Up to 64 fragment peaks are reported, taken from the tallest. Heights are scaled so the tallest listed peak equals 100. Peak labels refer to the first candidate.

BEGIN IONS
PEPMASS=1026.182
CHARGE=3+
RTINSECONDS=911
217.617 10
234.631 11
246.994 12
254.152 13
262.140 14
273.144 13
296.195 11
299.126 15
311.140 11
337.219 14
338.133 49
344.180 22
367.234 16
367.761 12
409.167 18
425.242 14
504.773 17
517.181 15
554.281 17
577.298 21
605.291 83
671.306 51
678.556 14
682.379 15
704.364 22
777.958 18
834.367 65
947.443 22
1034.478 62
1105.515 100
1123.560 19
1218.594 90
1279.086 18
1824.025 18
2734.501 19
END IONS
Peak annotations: {"262.140": "y2 +DK", "671.306": "y5 +FDF", "834.367": "y6 +Y", "947.443": "y7 +I", "1034.478": "y8 +S", "1105.515": "y9 +A", "1218.594": "y10 +I", "338.133": "b3 +[-17.0265]-QEP", "409.167": "b4 +A", "605.291": "b6 +PV", "704.364": "b7 +V", "577.298": "a6", "296.195": "int(PVV)", "311.140": "int(YF)", "367.234": "int(APVV)", "425.242": "int(PVVE)", "554.281": "int(PVVEE)", "682.379": "int(PVVEEK)"}
Candidates, best first: {"[-17.0265]-QEPAPVVEEKPAIESGTIIASIYFDFDK": "90%"}
Molecular formula: C142H214N30O46
Explained intensity: 72%
Bonds covered: 11 of 27
Order not fixed by the main ion series: Q1-P3, P5-V6, E8-I18, F24-F26, D27-K28

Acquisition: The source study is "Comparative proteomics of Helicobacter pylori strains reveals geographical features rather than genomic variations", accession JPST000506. Sample conditions: organism: Helicobacter pylori. The proteins underwent trypsin digestion.